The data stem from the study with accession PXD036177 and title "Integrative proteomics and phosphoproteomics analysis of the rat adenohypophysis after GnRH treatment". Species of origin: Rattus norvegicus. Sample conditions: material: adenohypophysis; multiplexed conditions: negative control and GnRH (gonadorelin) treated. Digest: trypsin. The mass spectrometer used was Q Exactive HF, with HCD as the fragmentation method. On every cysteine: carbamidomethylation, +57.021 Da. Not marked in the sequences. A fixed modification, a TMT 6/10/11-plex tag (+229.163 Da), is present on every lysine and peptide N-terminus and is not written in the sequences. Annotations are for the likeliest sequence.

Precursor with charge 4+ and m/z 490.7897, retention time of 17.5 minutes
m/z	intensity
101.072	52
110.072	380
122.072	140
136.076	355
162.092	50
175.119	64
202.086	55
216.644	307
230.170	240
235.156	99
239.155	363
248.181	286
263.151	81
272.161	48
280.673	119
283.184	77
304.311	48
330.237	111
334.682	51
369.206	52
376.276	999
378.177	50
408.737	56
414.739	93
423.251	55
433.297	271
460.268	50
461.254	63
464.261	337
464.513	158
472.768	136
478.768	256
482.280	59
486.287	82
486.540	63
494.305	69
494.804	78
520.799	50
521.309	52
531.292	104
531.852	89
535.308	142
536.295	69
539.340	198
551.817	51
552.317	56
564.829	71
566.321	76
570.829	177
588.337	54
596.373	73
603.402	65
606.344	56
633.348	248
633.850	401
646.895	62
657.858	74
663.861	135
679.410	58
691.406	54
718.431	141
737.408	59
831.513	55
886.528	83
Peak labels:
y1 +K 376.276
y5++ 531.852
y6++ +E 596.373
y7++ +T 646.895
b4++ 334.682
precursor-H2O++++ 486.287
imm H 110.072
tag ion 230.170
precursor-H2O++++ isotope 486.540
Putative peptide: TAEHTETLDKK - 0.99
PTMs: only the fixed ones | Chemical formula: C77[13C]12H149N18[15N]3O27 | Error: +2.6 ppm | Explained intensity: 24% | Cleavages seen: 4 of 10 | From protein: Polypeptide N-acetylgalactosaminyltransferase 5 (Galnt5, O88422) | Species: Rattus norvegicus